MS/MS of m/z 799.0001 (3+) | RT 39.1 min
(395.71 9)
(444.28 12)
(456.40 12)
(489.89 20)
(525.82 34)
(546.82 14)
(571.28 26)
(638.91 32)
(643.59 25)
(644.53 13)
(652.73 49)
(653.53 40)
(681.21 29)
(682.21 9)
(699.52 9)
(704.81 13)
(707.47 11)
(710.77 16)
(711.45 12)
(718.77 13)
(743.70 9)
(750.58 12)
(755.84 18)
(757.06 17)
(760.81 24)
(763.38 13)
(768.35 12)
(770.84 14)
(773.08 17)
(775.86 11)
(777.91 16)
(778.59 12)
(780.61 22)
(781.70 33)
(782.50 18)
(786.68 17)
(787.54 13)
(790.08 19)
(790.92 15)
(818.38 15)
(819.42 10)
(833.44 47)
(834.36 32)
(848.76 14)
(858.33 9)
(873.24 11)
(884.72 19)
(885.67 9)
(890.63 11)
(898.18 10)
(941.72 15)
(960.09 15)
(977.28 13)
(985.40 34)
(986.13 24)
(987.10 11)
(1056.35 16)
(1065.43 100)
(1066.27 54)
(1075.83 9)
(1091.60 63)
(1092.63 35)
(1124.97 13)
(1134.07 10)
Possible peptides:
1. DRDMYHC[+57.0215]YYPYLFDHGDK, 99%
Mods: carbamidomethylation on C7
Calculated mass: 2393.9834 Da
Bonds covered: 7 of 17
Protein match: Large ribosomal subunit protein uL3m (Tb03.5L5.850, Q580R4)
Species: Trypanosoma brucei
Order taken from the database: D1-Y5, P10-F13, H15-D17
Explained peaks: 1091.60 [y9], 652.73 [b9 2+], 1092.63 [y9 isotope], 681.21 [b5], 571.28 [y5], 489.89 [b7 2+], 818.38 [b6], 1124.97 [b17 2+], 456.40 [y4], 819.42 [b6 isotope], 682.21 [b5 isotope]

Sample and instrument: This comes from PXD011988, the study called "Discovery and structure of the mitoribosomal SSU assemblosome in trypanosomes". Species: Trypanosoma brucei brucei TREU927. Sample details: strain: TREU927; material: affinity-purified mitoribosomal small subunit assembly intermediate. Protease: trypsin. Tandem mass spectra were obtained on LTQ Orbitrap Elite. Fragment masses are of low resolution, good to about 0.5 m/z.